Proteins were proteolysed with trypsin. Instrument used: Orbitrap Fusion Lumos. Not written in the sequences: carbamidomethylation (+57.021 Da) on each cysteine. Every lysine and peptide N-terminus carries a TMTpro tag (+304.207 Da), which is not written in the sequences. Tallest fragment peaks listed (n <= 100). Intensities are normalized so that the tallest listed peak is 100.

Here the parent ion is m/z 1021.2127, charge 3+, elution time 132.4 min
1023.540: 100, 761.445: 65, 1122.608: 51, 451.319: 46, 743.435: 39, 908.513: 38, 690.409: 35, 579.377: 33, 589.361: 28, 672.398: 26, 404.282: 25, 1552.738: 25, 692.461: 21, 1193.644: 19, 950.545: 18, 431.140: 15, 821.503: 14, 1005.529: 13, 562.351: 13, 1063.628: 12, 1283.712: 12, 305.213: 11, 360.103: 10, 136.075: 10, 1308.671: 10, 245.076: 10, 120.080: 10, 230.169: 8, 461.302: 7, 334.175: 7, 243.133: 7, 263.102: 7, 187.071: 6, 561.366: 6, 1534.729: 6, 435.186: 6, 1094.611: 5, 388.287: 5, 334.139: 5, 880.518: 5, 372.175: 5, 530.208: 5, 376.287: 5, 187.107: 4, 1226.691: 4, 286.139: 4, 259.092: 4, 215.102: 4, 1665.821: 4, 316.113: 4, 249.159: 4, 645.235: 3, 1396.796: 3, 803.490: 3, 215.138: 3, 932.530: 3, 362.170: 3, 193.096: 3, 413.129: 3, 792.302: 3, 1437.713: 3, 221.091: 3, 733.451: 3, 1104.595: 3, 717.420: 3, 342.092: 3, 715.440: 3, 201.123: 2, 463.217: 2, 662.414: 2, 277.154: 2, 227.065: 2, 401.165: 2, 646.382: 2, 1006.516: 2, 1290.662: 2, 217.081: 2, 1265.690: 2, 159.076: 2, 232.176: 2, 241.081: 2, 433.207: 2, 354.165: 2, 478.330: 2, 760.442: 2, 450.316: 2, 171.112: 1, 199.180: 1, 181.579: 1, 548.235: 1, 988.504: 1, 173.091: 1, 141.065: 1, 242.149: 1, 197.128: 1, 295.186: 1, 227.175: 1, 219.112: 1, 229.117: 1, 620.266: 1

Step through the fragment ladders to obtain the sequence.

Precursor: m/z 1021.2127; charge: 3+; neutral mass: 3060.616 Da.

Series: y; read from: C-terminus; start: water plus a proton (19.018):
y1 451.319: +432.301 = K(+304.21)
y2 579.377: +128.058 = Q
y3 692.461: +113.084 = L/I
y4 821.503: +129.042 = E
y5 950.545: +129.042 = E
y6 1063.628: +113.083 = L/I
y7 1226.691: +163.063 = Y
y8 1283.712: +57.021 = G
y9 1396.796: +113.084 = L/I
Remaining mass between the last y ion and MH+: 1664.83 = a gap that this step does not resolve

b ladder (N-terminus first), start = proton (1.007):
b1 404.282: +403.275 = V with the terminal +304.21
b2 461.302: +57.020 = G
b3 589.361: +128.059 = Q
b4 690.409: +101.048 = T
b5 761.445: +71.036 = A
b6 908.513: +147.068 = F
b7 1023.540: +115.027 = D
b8 1122.608: +99.068 = V
b9 1193.644: +71.036 = A
b10 1308.671: +115.027 = D
b11 1437.713: +129.042 = E
b12 1552.738: +115.025 = D
b13 1665.821: +113.083 = L/I

With a calculated mass of 3060.615 Da, VGQTAFDVADEDILGYLEELQK is the matched peptide. Caveat: nothing in these steps tells L from I.

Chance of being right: 99%
Marked peaks: 120.08 = imm. F; 136.08 = imm. Y; 159.08 = int. AD-CO; 171.11 = int. VA; 173.09 = int. TA; 187.07 = int. AD; 187.11 = int. DV-CO; 193.10 = int. GY-CO; 199.18 = int. IL-CO; 201.12 = int. DI-CO; 215.10 = int. DV; 215.14 = int. LE-CO; 217.08 = int. DE-CO; 219.11 = int. AF; 221.09 = int. GY; 227.07 = int. DE-H2O; 227.18 = int. IL; 229.12 = int. DI; 241.08 = int. EE-H2O; 242.15 = int. LQ; 243.13 = int. LE; 245.08 = int. DE; 249.16 = int. YL-CO; 259.09 = int. EE; 263.10 = int. FD; 277.15 = int. YL; 286.14 = int. DVA; 305.21 = whole tag; 316.11 = int. ADE; 334.14 = int. AFD; 334.18 = int. LGY; 342.09 = int. DED-H2O; 354.17 = int. LEE-H2O; 360.10 = int. DED; 362.17 = int. FDV; 372.18 = int. LEE; 376.29 = a1; 401.17 = int. DVAD; 404.28 = b1; 431.14 = int. ADED; 433.21 = int. AFDV; 435.19 = int. TAFD; 451.32 = y1; 461.30 = b2; 463.22 = int. GYLE; 561.37 = a3; 562.35 = y2-NH3; 579.38 = y2; 589.36 = b3; 662.41 = a4; 672.40 = b4-H2O; 690.41 = b4; 692.46 = y3; 733.45 = a5; 743.44 = b5-H2O; 761.45 = b5; 803.49 = y4-H2O; 821.50 = y4; 880.52 = a6; 908.51 = b6; 932.53 = y5-H2O; 950.55 = y5; 1005.53 = b7-H2O; 1006.52 = b7-NH3; 1023.54 = b7; 1063.63 = y6; 1094.61 = a8; 1104.60 = b8-H2O; 1122.61 = b8; 1193.64 = b9; 1226.69 = y7; 1283.71 = y8; 1290.66 = b10-H2O; 1308.67 = b10; 1396.80 = y9; 1437.71 = b11; 1534.73 = b12-H2O; 1552.74 = b12; 1665.82 = b13